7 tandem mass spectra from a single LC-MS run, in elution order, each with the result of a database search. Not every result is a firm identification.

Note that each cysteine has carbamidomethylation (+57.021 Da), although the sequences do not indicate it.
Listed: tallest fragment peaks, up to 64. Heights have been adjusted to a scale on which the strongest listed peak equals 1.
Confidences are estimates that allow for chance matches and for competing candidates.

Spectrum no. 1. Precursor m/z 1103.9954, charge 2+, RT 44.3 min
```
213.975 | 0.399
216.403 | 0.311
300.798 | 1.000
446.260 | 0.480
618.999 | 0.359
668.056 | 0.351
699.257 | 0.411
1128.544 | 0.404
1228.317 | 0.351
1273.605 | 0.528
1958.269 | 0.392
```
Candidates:
#1 ESEHTDVHGSPQVENDGELK [0.60]
Annotated peaks: 446.26 [y4]; 699.26 [b6]; 1128.54 [y10]

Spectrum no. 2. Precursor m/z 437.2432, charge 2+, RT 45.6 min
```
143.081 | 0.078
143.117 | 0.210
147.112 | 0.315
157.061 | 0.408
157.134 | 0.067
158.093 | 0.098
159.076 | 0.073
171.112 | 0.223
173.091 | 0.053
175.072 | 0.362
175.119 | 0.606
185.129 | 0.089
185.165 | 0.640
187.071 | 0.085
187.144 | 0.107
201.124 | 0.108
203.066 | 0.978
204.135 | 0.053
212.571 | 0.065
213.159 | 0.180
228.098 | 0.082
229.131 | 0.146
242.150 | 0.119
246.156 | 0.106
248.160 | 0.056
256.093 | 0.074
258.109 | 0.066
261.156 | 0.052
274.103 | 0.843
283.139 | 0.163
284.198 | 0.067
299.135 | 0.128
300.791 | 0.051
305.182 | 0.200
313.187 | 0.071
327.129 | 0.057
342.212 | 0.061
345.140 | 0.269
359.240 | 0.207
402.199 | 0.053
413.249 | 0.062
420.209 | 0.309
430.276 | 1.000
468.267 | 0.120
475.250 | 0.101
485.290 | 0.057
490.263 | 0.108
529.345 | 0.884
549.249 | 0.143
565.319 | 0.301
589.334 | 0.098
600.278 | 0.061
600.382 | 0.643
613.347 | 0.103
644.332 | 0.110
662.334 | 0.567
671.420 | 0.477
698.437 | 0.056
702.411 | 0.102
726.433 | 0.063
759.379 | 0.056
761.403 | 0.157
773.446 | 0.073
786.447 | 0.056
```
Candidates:
#1 SDAAVAIAR [0.99]
Matched intensity: 60%
Backbone bonds with an ion: 8 of 8
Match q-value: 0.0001
Order not fixed by the main ion series: none
Annotated peaks: 430.28 [y4]; 203.07 [b2]; 529.35 [y5]; 274.10 [b3]; 600.38 [y6]; 175.12 [y1]; 671.42 [y7]; 175.07 [a2]; 345.14 [b4]; 171.11 [int(AV)]; 143.12 [int(AV-CO)]; 359.24 [y3]; 229.13 [y2-NH3]; 242.15 [int(AAV)]; 246.16 [y2]; 158.09 [y1-NH3]; 185.13 [int(AI)]; 187.07 [int(DA)]; 143.08 [int(AA)]; 256.09 [b3-H2O]; 159.08 [int(DA-CO)]; 313.19 [int(AAVA)]; 157.13 [int(AI-CO)]; 284.20 [int(VAI)]; 258.11 [int(DAA)]; 413.25 [y4-NH3]; 342.21 [y3-NH3]; 327.13 [b4-H2O]; 786.45 [y8]

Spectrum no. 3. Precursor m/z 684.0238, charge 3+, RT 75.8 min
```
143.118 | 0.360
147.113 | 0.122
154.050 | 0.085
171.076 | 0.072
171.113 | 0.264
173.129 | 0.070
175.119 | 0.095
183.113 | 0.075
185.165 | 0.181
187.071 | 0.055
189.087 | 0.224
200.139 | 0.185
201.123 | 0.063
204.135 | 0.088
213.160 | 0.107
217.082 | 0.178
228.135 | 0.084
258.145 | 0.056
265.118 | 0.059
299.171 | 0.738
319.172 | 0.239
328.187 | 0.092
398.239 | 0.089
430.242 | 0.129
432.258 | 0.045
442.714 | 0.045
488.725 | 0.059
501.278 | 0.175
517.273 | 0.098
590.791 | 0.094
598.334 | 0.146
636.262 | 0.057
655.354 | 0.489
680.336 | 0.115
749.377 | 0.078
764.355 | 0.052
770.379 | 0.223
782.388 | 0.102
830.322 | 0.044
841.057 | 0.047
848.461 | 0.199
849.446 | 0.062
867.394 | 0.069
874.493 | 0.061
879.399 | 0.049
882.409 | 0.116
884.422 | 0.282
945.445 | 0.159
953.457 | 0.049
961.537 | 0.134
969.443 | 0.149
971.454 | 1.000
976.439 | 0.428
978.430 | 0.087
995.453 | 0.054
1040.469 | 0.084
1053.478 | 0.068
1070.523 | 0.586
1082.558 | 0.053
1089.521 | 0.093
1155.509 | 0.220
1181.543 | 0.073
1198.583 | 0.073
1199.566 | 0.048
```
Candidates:
#1 KVGYTAEVLLPDKACEEK [0.90]
Matched intensity: 15%
Backbone bonds with an ion: 8 of 17
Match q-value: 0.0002
Order not fixed by the main ion series: K1-E7, A14-E17
Annotated peaks: 976.44 [y8]; 848.46 [b8]; 961.54 [b9]; 430.24 [b4-H2O]; 147.11 [y1]; 1089.52 [y9]; 749.38 [b7]; 488.73 [y8²⁺]; 636.26 [y5]; 258.15 [y2-H2O]; 764.36 [y6]; 879.40 [y7]

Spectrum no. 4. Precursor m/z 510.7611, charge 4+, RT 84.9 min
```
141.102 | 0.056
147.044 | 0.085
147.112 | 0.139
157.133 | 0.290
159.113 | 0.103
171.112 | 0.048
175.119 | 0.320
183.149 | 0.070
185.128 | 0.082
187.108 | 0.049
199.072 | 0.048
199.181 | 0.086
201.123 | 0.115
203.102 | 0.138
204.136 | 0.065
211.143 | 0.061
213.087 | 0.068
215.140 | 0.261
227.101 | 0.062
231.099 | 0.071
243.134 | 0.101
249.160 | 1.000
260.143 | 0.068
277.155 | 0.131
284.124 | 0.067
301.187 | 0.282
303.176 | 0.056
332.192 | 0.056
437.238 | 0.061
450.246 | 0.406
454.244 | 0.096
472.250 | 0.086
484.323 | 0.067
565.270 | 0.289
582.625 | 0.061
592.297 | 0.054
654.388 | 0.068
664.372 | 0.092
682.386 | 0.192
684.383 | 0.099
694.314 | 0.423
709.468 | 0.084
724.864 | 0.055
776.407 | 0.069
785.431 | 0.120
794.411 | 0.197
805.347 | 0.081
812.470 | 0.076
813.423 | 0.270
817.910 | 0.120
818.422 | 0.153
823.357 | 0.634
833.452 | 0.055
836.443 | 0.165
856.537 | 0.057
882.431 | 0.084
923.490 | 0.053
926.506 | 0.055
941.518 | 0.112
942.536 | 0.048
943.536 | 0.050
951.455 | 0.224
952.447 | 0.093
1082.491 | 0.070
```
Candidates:
#1 YLESVRPLMKEEDFQR [0.99]
Matched intensity: 55%
Backbone bonds with an ion: 11 of 15
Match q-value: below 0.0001
Order not fixed by the main ion series: Y1-L2, S4-V5, R6-L8
Annotated peaks: 249.16 [a2]; 823.36 [y6]; 694.31 [y5]; 450.25 [y3]; 175.12 [y1]; 565.27 [y4]; 215.14 [int(LE-CO)]; 951.46 [y7]; 277.16 [b2]; 817.91 [y13²⁺]; 941.52 [b8-NH3]; 159.11 [int(SV-CO)]; 243.13 [int(LE)]; 472.25 [int(ESVR)]; 882.43 [y14²⁺]; 805.35 [y6-H2O]; 183.15 [int(PL-CO)]; 1082.49 [y8]; 260.14 [int(MK)]; 211.14 [int(PL)]; 303.18 [y2]; 724.86 [y11²⁺]; 592.30 [b5]; 187.11 [int(SV)]

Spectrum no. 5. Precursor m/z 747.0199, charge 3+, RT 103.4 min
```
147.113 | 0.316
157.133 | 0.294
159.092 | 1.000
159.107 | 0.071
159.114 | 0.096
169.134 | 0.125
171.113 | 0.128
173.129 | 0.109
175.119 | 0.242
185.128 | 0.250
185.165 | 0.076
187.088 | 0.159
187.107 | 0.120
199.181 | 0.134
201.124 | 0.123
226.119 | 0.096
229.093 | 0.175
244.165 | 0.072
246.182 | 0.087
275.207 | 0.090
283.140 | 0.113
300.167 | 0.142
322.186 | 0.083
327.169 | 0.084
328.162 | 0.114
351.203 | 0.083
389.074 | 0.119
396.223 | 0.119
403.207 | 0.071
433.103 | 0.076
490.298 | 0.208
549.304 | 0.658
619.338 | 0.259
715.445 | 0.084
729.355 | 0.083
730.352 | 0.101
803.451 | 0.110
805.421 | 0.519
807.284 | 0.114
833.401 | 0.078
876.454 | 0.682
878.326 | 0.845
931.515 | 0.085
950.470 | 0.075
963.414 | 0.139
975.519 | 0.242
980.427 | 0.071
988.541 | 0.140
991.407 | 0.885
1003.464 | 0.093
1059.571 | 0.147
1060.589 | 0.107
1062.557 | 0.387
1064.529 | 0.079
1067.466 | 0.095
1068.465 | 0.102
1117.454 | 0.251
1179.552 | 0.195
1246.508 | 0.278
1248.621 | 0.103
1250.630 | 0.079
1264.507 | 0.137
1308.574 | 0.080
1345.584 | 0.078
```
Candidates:
#1 [Gln->pyro-Glu]-QEQAHDDAIWSVAWETNKK [0.99]
Matched intensity: 59%
Backbone bonds with an ion: 11 of 18
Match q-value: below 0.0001
Order not fixed by the main ion series: Q1-D7, T16-N17
Annotated peaks: 159.09 [imm. W]; 991.41 [b9]; 878.33 [b8]; 876.45 [y7]; 805.42 [y6]; 1062.56 [y9]; 147.11 [y1]; 157.13 [int(AI-CO)]; 1246.51 [b11-H2O]; 619.34 [y5]; 185.13 [int(AI)]; 975.52 [y8]; 490.30 [y4]; 963.41 [a9]; 1264.51 [b11]; 171.11 [int(VA)]; 187.11 [int(SV)]; 807.28 [b7]; 1248.62 [y10]; 159.11 [int(SV-CO)]; 275.21 [y2]; 1345.58 [b12-H2O]; 403.21 [y6²⁺]

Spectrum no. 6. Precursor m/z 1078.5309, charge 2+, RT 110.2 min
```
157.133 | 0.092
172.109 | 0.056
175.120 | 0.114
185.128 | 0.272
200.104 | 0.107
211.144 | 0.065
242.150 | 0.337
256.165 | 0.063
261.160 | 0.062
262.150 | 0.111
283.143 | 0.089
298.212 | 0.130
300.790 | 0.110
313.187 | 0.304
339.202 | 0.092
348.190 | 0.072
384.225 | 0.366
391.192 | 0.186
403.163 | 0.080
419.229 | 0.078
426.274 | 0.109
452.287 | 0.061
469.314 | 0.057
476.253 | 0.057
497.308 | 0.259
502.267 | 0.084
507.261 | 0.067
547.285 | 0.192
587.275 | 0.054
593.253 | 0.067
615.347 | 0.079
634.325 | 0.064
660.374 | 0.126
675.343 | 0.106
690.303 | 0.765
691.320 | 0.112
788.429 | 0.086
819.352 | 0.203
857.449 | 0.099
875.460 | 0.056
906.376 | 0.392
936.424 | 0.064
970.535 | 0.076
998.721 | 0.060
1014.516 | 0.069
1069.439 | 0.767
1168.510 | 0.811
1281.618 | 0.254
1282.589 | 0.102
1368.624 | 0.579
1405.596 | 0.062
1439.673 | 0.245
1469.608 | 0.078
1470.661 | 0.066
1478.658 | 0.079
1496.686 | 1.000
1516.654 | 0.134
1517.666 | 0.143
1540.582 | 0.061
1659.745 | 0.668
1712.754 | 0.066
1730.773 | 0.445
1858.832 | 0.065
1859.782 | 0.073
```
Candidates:
#1 LAIQAYGASIVYSEPSDESR [0.99]
Matched intensity: 77%
Backbone bonds with an ion: 17 of 19
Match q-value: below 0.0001
Order not fixed by the main ion series: L1-A2, S16-D17
Annotated peaks: 1496.69 [y14]; 1168.51 [y10]; 1069.44 [y9]; 690.30 [y6]; 1659.75 [y15]; 1368.62 [y12]; 1730.77 [y16]; 906.38 [y8]; 384.23 [int(AIQA)]; 242.15 [int(IQ)]; 313.19 [int(AIQ)]; 185.13 [b2]; 497.31 [b5]; 1439.67 [y13]; 819.35 [y7]; 391.19 [y3]; 298.21 [b3]; 660.37 [b6]; 175.12 [y1]; 262.15 [y2]; 426.27 [b4]; 200.10 [int(QA)]; 857.45 [b9-H2O]; 157.13 [a2]; 788.43 [b8]; 1478.66 [y14-H2O]; 970.54 [b10-H2O]; 593.25 [y5]; 1712.75 [y16-H2O]; 1858.83 [y17]; 469.31 [a5]; 476.25 [int(IQAY)]; 875.46 [b9]; 172.11 [int(QA-CO)]

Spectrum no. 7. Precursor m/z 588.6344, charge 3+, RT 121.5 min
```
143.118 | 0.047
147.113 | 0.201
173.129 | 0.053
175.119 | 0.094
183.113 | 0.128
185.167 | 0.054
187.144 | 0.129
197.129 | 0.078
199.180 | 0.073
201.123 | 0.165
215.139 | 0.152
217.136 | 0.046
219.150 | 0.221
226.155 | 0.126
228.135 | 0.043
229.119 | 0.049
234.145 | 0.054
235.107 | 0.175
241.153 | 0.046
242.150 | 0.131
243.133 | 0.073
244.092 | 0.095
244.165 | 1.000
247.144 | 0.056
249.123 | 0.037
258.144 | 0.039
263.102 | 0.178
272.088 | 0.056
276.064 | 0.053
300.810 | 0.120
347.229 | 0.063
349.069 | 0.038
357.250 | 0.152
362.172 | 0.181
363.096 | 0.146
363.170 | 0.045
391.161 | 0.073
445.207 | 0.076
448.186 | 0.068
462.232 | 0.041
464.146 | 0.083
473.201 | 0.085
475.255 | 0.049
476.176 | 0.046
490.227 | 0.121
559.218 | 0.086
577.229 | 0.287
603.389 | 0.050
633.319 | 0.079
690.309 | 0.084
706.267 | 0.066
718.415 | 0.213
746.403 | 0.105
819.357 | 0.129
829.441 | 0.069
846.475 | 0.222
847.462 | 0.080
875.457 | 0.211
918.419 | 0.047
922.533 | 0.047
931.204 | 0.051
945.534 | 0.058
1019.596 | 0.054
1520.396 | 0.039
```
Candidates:
#1 ITSCDIEVQDFVIPK [0.99]
Matched intensity: 69%
Backbone bonds with an ion: 10 of 14
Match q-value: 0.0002
Order not fixed by the main ion series: I1-T2, S3-D5, F11-V12
Annotated peaks: 244.17 [y2]; 577.23 [b5]; 846.48 [y7]; 219.15 [int(FV-CO)]; 718.42 [y6]; 147.11 [y1]; 362.17 [int(DFV)]; 263.10 [int(DF)]; 235.11 [int(DF-CO)]; 201.12 [int(DI-CO)]; 215.14 [b2]; 357.25 [y3]; 363.10 [int(SCD)]; 187.14 [a2]; 819.36 [b7]; 226.16 [y2-H2O]; 490.23 [int(VQDF)]; 244.09 [int(QD)]; 559.22 [b5-H2O]; 690.31 [b6]; 464.15 [int(TSCD)]; 197.13 [b2-H2O]; 391.16 [int(QDF)]; 243.13 [int(IE)]; 829.44 [y7-NH3]; 945.53 [y8]; 247.14 [int(FV)]; 276.06 [int(CD)]; 603.39 [y5]; 475.26 [int(DFVI)]; 229.12 [int(DI)]; 918.42 [b8]; 228.14 [int(VQ)]

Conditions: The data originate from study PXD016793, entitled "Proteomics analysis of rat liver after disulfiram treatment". Sample species: Rattus norvegicus. Recorded for this sample: strain: Sprague-Dawley; material: liver; treatment: none (standard diet alone); dose: 0 mg/kg body weight; medium: standard diet; time: 12 weeks. The protease used was trypsin. Instrument: Q Exactive (fragmentation by HCD).